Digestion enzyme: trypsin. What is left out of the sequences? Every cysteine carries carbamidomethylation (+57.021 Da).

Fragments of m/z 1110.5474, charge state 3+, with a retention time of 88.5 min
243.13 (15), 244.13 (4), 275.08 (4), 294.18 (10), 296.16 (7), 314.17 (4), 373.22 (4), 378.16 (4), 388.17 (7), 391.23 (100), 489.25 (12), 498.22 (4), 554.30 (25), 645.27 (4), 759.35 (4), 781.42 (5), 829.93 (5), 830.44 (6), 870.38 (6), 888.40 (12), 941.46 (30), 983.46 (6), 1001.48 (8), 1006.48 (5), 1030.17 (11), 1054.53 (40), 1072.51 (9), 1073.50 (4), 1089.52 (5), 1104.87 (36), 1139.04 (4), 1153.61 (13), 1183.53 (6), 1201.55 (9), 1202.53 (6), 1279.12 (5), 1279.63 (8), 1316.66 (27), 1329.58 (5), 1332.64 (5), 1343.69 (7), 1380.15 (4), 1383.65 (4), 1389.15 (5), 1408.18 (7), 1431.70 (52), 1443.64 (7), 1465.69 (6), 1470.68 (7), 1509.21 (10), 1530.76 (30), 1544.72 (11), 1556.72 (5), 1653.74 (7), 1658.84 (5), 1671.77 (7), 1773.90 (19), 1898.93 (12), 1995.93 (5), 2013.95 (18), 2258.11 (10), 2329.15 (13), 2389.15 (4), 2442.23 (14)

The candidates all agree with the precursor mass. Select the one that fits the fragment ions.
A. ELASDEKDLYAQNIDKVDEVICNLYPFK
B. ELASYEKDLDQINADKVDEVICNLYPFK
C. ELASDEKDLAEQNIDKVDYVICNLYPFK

Final answer: C, ELASDEKDLAEQNIDKVDYVICNLYPFK. Totals of matched b and y ions: 16 for A, 10 for B and 30 for C.

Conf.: 99%
Marked peaks:
b2+	243.13
KD internal	244.13
CN internal	275.08
y2+	294.18
b3-H2O+	296.16
b3+	314.17
y3-H2O+	373.22
VDY internal	378.16
ICN internal	388.17
y3+	391.23
b5-H2O+	498.22
y4+	554.30
b6+	645.27
y6+	781.42
y13++	829.93
b8-H2O+	870.38
b8+	888.40
y7+	941.46
b9-H2O+	983.46
b9+	1001.48
y8+	1054.53
b10+	1072.51
p-NH3+++	1104.87
y9+	1153.61
b11-H2O+	1183.53
b11+	1201.55
y21++	1279.12
y21++ iso1	1279.63
y10+	1316.66
b24-NH3++	1380.15
y11+	1431.70
b13+	1443.64
y12+	1530.76
b14+	1556.72
b15-H2O+	1653.74
y13+	1658.84
b15+	1671.77
y14+	1773.90
b17+	1898.93
b18-H2O+	1995.93
b18+	2013.95
y18+	2258.11
y19+	2329.15
b21+	2389.15
y20+	2442.23